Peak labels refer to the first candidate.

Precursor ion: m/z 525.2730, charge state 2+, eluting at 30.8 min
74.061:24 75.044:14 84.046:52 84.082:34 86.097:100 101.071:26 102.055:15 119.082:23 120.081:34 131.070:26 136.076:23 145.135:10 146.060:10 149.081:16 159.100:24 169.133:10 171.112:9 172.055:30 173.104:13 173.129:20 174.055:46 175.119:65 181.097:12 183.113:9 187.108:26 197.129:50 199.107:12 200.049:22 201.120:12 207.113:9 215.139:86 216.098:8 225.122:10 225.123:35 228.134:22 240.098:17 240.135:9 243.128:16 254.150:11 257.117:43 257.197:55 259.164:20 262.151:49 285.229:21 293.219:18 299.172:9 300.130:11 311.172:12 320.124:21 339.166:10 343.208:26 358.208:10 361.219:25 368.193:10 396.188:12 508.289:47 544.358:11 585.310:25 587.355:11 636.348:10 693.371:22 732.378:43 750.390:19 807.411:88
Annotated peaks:
mz,ion
86.097,L/I immonium
807.411,y8
215.139,a2
175.119,y1
84.046,E-H2O immonium
262.151,y2
508.289,y4
732.378,y7-H2O
225.123,b2-H2O
120.081,F immonium
101.071,Q immonium
187.108,VS internal
343.208,y3-H2O
361.219,y3
693.371,y6
228.134,LGG internal
750.390,y7
102.055,a1
396.188,b5-H2O
300.130,GGGQ internal
339.166,b4-H2O
636.348,y5
171.112,LG internal
Putative peptide: ELGGGQFVSR (very strong)
PTMs: none
Molecular formula: C45H72N14O15
Calculated mass: 1048.5302 Da
Intensity explained: 51%
Bond coverage: 8 of 9
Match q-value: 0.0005
Neutral mass: 1048.531 Da
Order not shown by the fragments: E1-L2

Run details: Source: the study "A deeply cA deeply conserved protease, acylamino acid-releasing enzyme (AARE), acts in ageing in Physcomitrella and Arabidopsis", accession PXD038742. Sample details: organism: Physcomitrella patens. Digestion protease: trypsin. These spectra were measured on Q Exactive.